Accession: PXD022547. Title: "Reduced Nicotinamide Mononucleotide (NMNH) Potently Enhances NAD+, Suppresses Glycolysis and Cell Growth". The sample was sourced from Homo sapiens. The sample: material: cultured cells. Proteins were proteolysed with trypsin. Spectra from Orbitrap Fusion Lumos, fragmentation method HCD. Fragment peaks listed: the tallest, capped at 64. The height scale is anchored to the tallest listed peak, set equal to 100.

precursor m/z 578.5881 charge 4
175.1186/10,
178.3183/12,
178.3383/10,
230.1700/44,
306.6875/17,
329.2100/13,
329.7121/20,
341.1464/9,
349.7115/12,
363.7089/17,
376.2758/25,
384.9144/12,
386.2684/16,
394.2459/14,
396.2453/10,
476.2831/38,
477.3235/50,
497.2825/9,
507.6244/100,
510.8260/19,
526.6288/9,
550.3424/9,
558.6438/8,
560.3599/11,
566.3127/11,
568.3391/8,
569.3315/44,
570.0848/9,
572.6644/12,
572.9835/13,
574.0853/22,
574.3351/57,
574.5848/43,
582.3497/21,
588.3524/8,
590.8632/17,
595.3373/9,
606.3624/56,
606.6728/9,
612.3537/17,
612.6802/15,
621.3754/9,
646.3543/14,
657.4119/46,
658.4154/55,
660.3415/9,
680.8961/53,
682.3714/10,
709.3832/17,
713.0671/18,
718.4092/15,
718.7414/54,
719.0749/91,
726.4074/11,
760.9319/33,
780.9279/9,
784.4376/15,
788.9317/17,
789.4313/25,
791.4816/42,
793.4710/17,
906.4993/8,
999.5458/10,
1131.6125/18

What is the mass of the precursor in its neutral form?
Using (m/z − 1.00728) × 4, the mass is 2310.323 Da.

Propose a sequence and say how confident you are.
1) RPENPK(+229.16)PQDGK(+229.16)ETK(+229.16), 99%

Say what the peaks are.
230.17 [tag ion], 341.15 [internal-PEN], 376.28 [y1], 476.28 [b6(2+)], 477.32 [y2], 510.83 [y5(2+)], 568.34 [y6(2+)], 569.33 [b11(3+)], 574.09 [precursor-H2O(4+)], 574.34 [precursor-NH3(4+)], 574.58 [precursor-NH3(4+)+i], 588.35 [y3-H2O], 606.36 [y3], 646.35 [b9(2+)], 680.90 [y8(2+)], 719.07 [y13(3+)]

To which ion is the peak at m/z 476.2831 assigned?
You are looking at b6(2+) at m/z 476.2831, which corresponds to the first 6 residues (RPENPK), charge 2+.

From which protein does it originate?
Y-box-binding protein 1 (YBX1, P67809), residues 291 to 304.

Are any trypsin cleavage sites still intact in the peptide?
Number missed: 1, directly after K11.

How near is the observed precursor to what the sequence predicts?
theoretical_mz=578.5889; error=-1.4 ppm.